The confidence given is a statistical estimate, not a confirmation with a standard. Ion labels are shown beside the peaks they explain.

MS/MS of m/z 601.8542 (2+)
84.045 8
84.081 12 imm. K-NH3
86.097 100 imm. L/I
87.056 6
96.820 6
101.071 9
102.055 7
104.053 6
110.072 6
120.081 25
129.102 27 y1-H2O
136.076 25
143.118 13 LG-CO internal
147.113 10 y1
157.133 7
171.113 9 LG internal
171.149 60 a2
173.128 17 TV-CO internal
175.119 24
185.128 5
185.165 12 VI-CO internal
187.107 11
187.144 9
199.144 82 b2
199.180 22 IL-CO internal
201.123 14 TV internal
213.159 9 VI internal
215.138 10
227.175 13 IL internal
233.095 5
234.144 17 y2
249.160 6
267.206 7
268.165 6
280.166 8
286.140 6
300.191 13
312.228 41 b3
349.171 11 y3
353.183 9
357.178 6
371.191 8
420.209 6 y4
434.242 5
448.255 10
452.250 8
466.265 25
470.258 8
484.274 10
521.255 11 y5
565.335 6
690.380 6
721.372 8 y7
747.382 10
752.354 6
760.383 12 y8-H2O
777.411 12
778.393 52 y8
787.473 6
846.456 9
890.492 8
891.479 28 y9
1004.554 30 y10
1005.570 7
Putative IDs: {"VVILGTVTAN(+0.98)SK": "almost certain, 99%"}
Modified residues: deamidation on N10
Theoretical neutral mass: 1201.6918 Da
Matched intensity: 62%
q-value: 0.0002
Order not fixed by the main ion series: T6-V7

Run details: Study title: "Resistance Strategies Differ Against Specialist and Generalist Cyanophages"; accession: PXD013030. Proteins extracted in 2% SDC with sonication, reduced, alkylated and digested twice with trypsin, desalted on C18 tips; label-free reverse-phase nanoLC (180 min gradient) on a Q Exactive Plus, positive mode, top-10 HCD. Sample conditions: organism: Synechococcus; treatment: cyanophage infection. Peptides were generated by digestion with trypsin. These are HCD spectra.